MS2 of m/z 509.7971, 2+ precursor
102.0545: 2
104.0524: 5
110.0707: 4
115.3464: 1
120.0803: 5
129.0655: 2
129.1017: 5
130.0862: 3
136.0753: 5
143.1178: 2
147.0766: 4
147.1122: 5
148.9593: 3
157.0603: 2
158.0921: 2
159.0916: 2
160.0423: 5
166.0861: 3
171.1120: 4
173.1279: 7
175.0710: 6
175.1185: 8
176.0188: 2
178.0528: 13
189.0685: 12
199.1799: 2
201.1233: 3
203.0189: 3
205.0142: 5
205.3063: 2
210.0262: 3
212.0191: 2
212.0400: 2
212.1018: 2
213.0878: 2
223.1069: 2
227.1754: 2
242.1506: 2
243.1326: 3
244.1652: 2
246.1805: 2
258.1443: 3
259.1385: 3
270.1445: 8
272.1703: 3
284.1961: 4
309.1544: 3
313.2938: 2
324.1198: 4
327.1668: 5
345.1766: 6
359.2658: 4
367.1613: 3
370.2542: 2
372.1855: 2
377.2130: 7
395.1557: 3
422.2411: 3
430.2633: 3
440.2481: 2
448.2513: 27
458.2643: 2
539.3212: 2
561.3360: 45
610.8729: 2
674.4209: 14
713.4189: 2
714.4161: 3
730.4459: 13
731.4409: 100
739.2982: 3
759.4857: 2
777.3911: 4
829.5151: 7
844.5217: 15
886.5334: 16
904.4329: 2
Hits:
1) SSIGLLATTR [0.99]
Modifications: none
Monoisotopic mass: 1017.5819 Da
Error: -2.2 ppm
Explained intensity: 61%
Bond coverage: 7 of 9
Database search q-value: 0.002
Organism: Mus musculus
Observed mass: 1017.580 Da
Identified fragments: int(IG-CO) = 143.12 | a2 = 147.08 | b2-H2O = 157.06 | y1-NH3 = 158.09 | int(IG) = 171.11 | int(SI-CO) = 173.13 | b2 = 175.07 | y1 = 175.12 | int(LL-CO) = 199.18 | int(SI) = 201.12 | int(LL) = 227.18 | int(SIG) = 258.14 | y2-NH3 = 259.14 | b3-H2O = 270.14 | y5-H2O^2 = 272.17 | int(IGL) = 284.20 | b4-H2O = 327.17 | b4 = 345.18 | y3 = 377.21 | a5 = 430.26 | b5-H2O = 440.25 | y4 = 448.25 | b5 = 458.26 | y5 = 561.34 | y6 = 674.42 | y7-NH3 = 714.42 | y7 = 731.44 | y8 = 844.52

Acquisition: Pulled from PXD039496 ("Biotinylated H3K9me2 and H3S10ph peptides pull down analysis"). Derived from Mus musculus. Sample details: strain: EGFP-SSC cell line; material: spermatogonial stem cell lysate; treatment: H3K9me2 peptide bait; time: 48 h differentiation co-culture; extract: biotin-streptavidin peptide pull-down, on-bead digest. Enzymatic digestion was performed using trypsin. Recorded on Orbitrap Fusion Lumos. Processing: isotope clusters collapsed and converted to charge 1; other peaks left as measured.